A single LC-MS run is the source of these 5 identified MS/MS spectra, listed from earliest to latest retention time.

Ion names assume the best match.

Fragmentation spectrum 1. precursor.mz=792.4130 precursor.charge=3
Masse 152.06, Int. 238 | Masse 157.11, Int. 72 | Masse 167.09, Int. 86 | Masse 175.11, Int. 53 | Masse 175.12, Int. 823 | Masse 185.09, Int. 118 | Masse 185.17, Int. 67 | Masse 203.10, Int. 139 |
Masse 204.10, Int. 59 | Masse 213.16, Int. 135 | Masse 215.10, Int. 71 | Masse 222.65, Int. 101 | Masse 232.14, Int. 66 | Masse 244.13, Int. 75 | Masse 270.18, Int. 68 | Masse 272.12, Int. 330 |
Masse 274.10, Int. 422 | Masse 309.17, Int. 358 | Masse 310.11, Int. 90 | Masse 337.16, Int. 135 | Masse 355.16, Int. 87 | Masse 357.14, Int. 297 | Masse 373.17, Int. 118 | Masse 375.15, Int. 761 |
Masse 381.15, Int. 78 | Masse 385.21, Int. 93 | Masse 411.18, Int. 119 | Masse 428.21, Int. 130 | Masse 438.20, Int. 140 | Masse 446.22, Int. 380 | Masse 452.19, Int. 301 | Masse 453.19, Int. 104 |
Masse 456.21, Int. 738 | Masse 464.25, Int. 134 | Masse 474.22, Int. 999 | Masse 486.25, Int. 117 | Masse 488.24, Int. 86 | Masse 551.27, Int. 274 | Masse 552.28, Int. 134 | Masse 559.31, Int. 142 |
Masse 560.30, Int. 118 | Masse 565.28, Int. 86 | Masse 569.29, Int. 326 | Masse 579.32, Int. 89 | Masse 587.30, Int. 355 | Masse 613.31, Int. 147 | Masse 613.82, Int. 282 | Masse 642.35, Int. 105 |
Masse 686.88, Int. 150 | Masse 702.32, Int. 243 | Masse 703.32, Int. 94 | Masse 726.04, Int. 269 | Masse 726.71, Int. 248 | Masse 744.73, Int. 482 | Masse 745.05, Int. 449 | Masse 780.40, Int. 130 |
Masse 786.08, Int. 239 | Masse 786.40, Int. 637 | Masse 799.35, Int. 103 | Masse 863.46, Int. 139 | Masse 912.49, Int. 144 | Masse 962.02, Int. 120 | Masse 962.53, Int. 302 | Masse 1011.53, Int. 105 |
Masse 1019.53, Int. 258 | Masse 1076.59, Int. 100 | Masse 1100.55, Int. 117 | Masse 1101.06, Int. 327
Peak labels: 175.12 is y1; 222.65 is y3(2+); 464.25 is y8(2+); 613.31 is y12(2+); 912.49 is y17(2+); 962.02 is y18(2+); 1019.53 is y19(2+); 337.16 is b4; 452.19 is b5; 551.27 is b6; 1100.55 is b22(2+); 157.11 is y1-H2O; 309.17 is a4; 786.08 is prec-H2O(3+); 786.40 is prec-NH3(3+); 310.11 is internal GHD; 355.16 is internal PGAE; 381.15 is internal AGHD; 613.82 is y12(2+) M+1; 962.53 is y18(2+) M+1
Interpretation: AAGHDVVLTREPGGSPGAEEIRR selected as M+1, probable
Mods: none
Theoretical neutral mass: 2373.2149 Da
Intensity explained: 32%
Source protein: Thymidylate kinase (tmk, Q5LPV9)
Residues: 31-53
Observed mass: 2374.217 Da (M+1 peak)

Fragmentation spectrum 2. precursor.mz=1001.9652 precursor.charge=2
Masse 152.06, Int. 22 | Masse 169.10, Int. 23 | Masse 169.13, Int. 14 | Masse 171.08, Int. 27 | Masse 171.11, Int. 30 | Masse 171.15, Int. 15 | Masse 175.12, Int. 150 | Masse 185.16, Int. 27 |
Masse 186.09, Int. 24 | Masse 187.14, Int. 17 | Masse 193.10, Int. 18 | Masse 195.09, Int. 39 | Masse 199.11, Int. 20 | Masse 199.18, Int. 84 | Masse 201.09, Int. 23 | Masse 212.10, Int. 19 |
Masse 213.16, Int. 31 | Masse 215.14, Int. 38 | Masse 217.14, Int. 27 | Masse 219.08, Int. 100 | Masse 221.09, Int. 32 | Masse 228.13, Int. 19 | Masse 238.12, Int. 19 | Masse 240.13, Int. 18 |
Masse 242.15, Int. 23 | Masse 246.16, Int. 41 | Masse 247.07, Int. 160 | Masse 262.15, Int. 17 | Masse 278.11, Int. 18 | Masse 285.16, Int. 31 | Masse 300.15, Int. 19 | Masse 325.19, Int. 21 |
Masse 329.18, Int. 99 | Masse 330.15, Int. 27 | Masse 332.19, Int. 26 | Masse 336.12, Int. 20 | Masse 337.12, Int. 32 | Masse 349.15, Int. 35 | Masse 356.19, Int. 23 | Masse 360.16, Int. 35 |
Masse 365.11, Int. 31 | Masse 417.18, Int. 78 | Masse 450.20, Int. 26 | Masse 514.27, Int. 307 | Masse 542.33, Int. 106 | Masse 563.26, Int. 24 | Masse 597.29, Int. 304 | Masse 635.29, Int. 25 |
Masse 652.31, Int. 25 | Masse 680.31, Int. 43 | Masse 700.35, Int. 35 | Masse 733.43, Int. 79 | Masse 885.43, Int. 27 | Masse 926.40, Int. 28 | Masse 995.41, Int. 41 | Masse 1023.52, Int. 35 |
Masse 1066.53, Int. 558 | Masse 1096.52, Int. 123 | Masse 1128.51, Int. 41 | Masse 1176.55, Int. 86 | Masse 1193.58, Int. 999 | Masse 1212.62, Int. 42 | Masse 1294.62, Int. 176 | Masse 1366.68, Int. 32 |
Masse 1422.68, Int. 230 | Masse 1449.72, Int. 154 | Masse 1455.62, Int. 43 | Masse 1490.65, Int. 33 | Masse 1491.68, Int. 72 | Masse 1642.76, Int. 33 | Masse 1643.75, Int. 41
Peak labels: 175.12 is y1; 246.16 is y2; 514.27 is y5; 700.35 is y6; 885.43 is y8; 1096.52 is y10; 1193.58 is y11; 597.29 is y11(2+); 1294.62 is y12; 1422.68 is y14; 247.07 is b2; 360.16 is b3; 417.18 is b4; 1176.55 is y11-NH3; 219.08 is a2; 171.11 is internal IG; 186.09 is internal NA; 193.10 is internal GY-CO; 199.11 is internal TP; 212.10 is internal PN; 221.09 is internal GY; 278.11 is internal GYG; 349.15 is internal GYGA; 680.31 is internal PPNANW
Interpretation: DMIGYGATPPNANWPGNAR selected as M+1, secure
Mods: none
Theoretical neutral mass: 2000.9163 Da
Intensity explained: 58%
Source protein: Chitooligosaccharide deacetylase (SPO0872, Q5LV30)
Residues: 9-27
Observed mass: 2001.916 Da (M+1 peak)

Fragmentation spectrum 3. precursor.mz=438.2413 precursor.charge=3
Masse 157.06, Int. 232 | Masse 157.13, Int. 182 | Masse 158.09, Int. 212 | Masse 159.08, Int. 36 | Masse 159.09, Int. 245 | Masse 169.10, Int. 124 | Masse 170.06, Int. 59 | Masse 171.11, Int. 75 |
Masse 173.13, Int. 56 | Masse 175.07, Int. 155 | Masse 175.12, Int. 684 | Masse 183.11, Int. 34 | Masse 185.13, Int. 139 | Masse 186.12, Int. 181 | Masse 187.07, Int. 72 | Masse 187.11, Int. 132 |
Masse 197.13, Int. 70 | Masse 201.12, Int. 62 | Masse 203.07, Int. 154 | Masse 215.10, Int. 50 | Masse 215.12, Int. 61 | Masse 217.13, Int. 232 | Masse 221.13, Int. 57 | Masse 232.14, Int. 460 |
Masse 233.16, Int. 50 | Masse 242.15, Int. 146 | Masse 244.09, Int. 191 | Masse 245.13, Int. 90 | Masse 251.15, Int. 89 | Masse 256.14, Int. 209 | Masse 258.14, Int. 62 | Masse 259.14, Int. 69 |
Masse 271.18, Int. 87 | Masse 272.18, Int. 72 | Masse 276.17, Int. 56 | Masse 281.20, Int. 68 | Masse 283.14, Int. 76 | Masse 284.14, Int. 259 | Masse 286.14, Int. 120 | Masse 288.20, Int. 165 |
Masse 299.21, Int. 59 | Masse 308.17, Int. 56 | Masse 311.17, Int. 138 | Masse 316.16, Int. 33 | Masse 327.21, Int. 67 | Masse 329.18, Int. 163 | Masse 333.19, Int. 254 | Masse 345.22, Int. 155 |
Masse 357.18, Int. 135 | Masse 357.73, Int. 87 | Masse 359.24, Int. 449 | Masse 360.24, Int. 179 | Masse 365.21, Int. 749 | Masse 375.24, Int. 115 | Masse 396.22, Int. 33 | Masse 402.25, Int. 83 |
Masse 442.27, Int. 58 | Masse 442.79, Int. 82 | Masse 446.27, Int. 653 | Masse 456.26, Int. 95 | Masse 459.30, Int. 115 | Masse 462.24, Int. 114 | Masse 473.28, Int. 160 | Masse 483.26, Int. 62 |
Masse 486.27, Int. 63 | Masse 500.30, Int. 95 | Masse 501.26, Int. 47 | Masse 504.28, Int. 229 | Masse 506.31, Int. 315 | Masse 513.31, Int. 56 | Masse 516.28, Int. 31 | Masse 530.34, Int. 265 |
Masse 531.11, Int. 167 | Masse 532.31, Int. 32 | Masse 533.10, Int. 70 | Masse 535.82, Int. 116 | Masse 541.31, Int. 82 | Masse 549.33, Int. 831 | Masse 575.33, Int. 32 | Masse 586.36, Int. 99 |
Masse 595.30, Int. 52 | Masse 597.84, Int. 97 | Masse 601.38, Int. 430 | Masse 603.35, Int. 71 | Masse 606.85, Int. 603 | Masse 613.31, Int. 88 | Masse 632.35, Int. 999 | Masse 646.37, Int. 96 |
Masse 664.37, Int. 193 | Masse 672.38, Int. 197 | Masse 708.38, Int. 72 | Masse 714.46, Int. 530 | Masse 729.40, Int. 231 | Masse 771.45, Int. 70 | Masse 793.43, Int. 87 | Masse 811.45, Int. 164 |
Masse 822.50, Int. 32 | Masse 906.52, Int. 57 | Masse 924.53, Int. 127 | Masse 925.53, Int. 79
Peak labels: 175.12 is y1; 288.20 is y2; 359.24 is y3; 506.31 is y4; 664.37 is y6; 811.45 is y7; 924.53 is y8; 203.07 is b2; 501.26 is b5; 158.09 is y1-NH3; 271.18 is y2-NH3; 646.37 is y6-H2O; 793.43 is y7-H2O; 906.52 is y8-H2O; 483.26 is b5-H2O; 316.16 is b6-NH3(2+); 175.07 is a2
Interpretation: SDGKLFGTFALR selected as M+1, secure
Mods: none
Theoretical neutral mass: 1310.6983 Da
Intensity explained: 19%
Source protein: TsaA-like domain-containing protein (SPO2982, Q5LP68)
Residues: 90-101
Observed mass: 1311.702 Da (M+1 peak)

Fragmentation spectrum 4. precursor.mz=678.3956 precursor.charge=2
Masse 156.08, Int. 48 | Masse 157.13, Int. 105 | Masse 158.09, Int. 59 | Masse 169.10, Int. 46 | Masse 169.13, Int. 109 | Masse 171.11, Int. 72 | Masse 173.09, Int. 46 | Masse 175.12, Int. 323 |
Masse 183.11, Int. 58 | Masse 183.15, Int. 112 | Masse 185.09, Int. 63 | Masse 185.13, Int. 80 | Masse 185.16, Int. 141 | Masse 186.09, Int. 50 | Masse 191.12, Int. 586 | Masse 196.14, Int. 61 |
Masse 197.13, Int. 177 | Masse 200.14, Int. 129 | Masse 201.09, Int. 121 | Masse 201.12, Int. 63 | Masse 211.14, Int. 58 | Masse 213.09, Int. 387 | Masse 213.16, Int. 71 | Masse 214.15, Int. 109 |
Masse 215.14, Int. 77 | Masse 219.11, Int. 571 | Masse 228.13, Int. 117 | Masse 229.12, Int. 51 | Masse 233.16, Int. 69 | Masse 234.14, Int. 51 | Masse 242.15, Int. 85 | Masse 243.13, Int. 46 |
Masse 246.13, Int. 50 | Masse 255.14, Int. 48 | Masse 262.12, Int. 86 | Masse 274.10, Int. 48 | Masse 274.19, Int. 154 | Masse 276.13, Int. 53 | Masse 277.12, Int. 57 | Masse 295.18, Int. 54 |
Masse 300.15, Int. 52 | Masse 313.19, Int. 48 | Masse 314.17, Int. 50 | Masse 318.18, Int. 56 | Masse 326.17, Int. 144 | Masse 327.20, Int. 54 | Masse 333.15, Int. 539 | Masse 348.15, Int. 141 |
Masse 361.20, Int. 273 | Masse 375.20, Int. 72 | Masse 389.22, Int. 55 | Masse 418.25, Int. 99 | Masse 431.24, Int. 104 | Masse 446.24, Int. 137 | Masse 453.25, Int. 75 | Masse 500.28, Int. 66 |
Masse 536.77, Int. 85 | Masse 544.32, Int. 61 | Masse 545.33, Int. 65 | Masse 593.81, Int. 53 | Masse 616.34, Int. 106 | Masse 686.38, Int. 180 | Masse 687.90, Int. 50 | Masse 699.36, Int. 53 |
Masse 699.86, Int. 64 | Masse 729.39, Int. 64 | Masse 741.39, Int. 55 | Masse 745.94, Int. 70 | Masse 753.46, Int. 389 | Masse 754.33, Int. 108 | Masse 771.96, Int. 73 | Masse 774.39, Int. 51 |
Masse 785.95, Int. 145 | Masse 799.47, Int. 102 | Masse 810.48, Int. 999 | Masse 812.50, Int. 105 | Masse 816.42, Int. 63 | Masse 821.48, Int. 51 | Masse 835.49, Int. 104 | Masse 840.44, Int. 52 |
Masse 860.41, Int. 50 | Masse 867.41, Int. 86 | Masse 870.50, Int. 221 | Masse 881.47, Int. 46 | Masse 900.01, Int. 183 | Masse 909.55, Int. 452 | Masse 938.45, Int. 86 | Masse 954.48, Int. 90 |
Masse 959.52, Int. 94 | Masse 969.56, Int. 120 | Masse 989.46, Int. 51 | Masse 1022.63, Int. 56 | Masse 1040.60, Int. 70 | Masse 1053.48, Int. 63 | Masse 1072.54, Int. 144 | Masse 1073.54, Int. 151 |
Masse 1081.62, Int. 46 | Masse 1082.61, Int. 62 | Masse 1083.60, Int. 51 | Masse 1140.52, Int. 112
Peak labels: 175.12 is y1; 753.46 is y7; 810.48 is y8; 909.55 is y9; 1022.63 is y10; 219.11 is b2; 333.15 is b3; 446.24 is b4; 158.09 is y1-NH3; 191.12 is a2; 418.25 is a4; 327.20 is internal NLV; 375.20 is internal FNL
Interpretation: AFNLVGPPILSAR selected as M+1, secure
Mods: none
Theoretical neutral mass: 1353.7769 Da
Intensity explained: 36%
Source protein: Oxidoreductase, Gfo/Idh/MocA family (SPO0852, Q5LV50)
Residues: 593-605
Observed mass: 1354.777 Da (M+1 peak)

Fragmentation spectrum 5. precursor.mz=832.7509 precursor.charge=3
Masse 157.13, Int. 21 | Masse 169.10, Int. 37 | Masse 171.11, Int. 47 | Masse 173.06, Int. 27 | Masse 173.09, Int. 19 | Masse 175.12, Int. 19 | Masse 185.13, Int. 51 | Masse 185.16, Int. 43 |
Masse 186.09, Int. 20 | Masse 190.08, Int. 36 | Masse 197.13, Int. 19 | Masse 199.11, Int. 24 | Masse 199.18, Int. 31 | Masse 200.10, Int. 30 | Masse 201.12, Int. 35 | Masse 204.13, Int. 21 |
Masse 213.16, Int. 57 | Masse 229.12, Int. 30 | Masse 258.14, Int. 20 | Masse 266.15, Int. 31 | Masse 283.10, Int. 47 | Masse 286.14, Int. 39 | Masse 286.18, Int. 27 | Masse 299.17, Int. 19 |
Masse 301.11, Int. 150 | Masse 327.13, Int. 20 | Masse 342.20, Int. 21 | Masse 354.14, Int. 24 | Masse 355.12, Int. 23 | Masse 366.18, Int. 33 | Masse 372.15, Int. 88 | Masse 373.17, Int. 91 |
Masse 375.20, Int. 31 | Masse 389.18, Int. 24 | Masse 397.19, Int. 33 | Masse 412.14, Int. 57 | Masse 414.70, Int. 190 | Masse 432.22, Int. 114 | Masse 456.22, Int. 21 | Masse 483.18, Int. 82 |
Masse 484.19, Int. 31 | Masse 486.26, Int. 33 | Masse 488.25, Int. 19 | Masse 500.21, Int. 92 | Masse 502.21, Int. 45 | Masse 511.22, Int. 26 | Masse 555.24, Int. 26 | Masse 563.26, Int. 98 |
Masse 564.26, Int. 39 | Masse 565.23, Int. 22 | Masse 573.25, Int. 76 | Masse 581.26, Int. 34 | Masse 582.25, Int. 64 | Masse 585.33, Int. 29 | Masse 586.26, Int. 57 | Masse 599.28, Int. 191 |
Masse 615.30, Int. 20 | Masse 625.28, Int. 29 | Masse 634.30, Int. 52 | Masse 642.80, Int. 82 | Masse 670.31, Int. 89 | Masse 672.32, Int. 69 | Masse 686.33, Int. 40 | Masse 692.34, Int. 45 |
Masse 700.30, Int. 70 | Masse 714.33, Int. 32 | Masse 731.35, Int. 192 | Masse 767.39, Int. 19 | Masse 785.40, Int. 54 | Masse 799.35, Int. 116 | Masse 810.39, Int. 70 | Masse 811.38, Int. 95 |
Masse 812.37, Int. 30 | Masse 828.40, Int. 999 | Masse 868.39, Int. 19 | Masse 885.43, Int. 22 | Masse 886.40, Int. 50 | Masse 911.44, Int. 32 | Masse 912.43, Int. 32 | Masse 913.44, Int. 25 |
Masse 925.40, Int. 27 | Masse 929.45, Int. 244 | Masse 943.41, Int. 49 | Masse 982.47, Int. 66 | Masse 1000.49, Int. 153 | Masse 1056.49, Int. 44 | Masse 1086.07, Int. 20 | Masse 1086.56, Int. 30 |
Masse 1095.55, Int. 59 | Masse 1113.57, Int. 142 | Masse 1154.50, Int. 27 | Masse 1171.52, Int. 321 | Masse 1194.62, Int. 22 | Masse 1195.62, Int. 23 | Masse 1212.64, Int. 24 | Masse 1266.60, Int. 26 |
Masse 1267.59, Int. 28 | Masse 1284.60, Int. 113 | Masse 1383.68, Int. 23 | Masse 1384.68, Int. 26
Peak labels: 204.13 is y2; 375.20 is y4; 432.22 is y5; 563.26 is y6; 634.30 is y7; 731.35 is y8; 366.18 is y8(2+); 828.40 is y9; 414.70 is y9(2+); 929.45 is y10; 1000.49 is y11; 1113.57 is y12; 1212.64 is y13; 173.06 is b2; 301.11 is b3; 372.15 is b4; 500.21 is b5; 599.28 is b6; 670.31 is b7; 799.35 is b8; 886.40 is b9; 943.41 is b10; 1056.49 is b11; 1171.52 is b12; 1284.60 is b13; 1383.68 is b14; 811.38 is y9-NH3; 911.44 is y10-H2O; 912.43 is y10-NH3; 456.22 is y10-H2O(2+); 982.47 is y11-H2O; 1095.55 is y12-H2O; 1194.62 is y13-H2O; 1195.62 is y13-NH3; 283.10 is b3-H2O; 354.14 is b4-H2O; 355.12 is b4-NH3; 483.18 is b5-NH3; 581.26 is b6-H2O; 582.25 is b6-NH3; 868.39 is b9-H2O; 925.40 is b10-H2O; 1154.50 is b12-NH3; 1266.60 is b13-H2O; 1267.59 is b13-NH3; 157.13 is internal LA-CO; 169.10 is internal PA; 171.11 is internal VA; 173.09 is internal AT; 185.13 is internal LA; 185.16 is internal LV-CO; 186.09 is internal GQ; 199.11 is internal TP; 200.10 is internal QA; 201.12 is internal LD-CO; 213.16 is internal LV; 229.12 is internal LD; 258.14 is internal SGL; 266.15 is internal PPA; 286.14 is internal GLD; 286.18 is internal LAT; 299.17 is internal AQV; 342.20 is internal LDL; 373.17 is internal SGLD; 397.19 is internal PPAM; 1384.68 is b14 M+1
Interpretation: N(+0.98)GQAQVAESGLDLVLATPPAMGGNGK, probable
Mods: deamidation on N1
Theoretical neutral mass: 2495.2326 Da
Precursor error: -0.7 ppm
Intensity explained: 80%
Source protein: Organic hydroperoxide resistance protein (ohr, Q5LX35)
Residues: 22-47
Observed mass: 2495.231 Da

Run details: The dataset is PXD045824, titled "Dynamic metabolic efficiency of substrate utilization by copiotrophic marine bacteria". The study covers Alteromonas macleodii and Ruegeria pomeroyi DSS-3. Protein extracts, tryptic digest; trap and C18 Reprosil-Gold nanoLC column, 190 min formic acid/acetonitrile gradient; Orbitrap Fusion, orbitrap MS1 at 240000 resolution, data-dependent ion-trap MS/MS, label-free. Recorded for this sample: strain: DSS-3; material: cells; medium: acetate. The proteins were cleaved with trypsin. Instrument of acquisition: Orbitrap Fusion.